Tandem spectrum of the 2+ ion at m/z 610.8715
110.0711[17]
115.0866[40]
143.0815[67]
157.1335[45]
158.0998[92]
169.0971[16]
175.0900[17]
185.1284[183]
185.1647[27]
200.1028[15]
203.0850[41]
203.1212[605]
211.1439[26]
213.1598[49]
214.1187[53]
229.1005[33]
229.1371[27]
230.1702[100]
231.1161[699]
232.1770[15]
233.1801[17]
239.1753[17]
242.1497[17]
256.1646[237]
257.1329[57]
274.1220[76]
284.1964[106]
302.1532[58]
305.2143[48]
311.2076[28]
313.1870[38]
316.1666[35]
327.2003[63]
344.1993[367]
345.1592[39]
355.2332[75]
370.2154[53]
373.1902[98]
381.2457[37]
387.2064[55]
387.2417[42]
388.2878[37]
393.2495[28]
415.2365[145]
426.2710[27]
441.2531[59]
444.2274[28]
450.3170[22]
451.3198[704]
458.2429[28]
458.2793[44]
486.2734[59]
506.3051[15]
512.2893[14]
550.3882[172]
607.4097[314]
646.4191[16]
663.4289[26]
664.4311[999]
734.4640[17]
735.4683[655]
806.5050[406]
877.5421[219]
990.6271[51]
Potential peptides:
- MVLAAAGGVK[TMTpro], almost certain
Modifications: a TMTpro tag on K10; Precursor mass error: +0.1 ppm; Cleavages seen: 8 of 9; Order not fixed by the main ion series: M1-V2
Labelled peaks: int. AA-CO (115.0866); int. AA (143.0815); int. LA-CO (157.1335); int. LA (185.1284); int. VL-CO (185.1647); int. AAG (200.1028); a2 (203.1212); int. VL (213.1598); int. AAA (214.1187); b2 (231.1161); int. LAA (256.1646); int. VLA (284.1964); cleaved tag (305.2143); int. LAAA (327.2003); b3 (344.1993); int. VLAA (355.2332); a4 (387.2417); b4 (415.2365); y1 (451.3198); a5 (458.2793); b5 (486.2734); y2 (550.3882); y3 (607.4097); y4-H2O (646.4191); y4 (664.4311); y5 (735.4683); y6 (806.5050); y7 (877.5421); y8 (990.6271)

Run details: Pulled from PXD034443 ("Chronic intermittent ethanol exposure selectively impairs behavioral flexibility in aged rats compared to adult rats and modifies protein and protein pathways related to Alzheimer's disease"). Sample: Rattus norvegicus. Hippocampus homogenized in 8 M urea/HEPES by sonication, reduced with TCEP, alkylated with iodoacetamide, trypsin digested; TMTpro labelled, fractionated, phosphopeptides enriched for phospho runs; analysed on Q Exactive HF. Experimental condition: material: hippocampus; time: young adult (8 weeks old at start); tmt mix: ethanol gavage and water gavage rats; fraction: 8. Cleaved with trypsin. The experiment used Q Exactive HF as its mass spectrometer.